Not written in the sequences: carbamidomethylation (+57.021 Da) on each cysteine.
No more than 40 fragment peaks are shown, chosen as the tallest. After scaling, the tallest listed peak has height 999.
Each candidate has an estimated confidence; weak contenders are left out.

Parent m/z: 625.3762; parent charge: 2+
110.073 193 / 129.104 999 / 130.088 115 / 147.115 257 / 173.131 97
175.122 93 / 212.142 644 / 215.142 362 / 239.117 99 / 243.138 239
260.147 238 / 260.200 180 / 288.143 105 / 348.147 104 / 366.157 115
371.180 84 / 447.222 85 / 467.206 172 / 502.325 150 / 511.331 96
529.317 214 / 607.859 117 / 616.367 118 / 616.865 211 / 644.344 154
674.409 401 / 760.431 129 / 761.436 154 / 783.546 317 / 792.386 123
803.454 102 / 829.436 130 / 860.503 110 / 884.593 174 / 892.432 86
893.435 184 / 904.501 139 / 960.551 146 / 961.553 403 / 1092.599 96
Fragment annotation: {"y1": 147.12, "y2": 260.20, "y7": 783.55, "y8": 884.59, "y9 2+": 511.33, "b3": 366.16, "b4": 467.21, "y1-H2O": 129.10, "y1-NH3": 130.09, "y9-H2O 2+": 502.33, "b3-H2O": 348.15, "parent-H2O 2+": 616.37, "parent-NH3 2+": 616.87, "imm. H": 110.07}
Proposed peptides:
- NNHTPLITVLK, very strong, 99%
Formula: C56H96N16O16; Precursor mass error: +15.1 ppm; Share of listed intensity explained: 40%; Precursor neutral mass: 1248.738 Da; Residues the ladder does not order: P5-V9

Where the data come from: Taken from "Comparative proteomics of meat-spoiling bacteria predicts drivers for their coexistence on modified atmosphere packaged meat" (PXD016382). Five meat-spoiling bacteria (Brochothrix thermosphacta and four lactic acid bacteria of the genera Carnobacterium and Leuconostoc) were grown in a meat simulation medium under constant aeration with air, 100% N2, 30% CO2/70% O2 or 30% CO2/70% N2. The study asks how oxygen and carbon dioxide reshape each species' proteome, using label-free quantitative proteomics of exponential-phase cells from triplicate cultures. Experimental condition: material: bacterial cells; medium: meat simulation medium; time: exponential growth phase. The proteins underwent trypsin digestion. The instrument in this experiment was Q Exactive HF-X; ions were fragmented by HCD.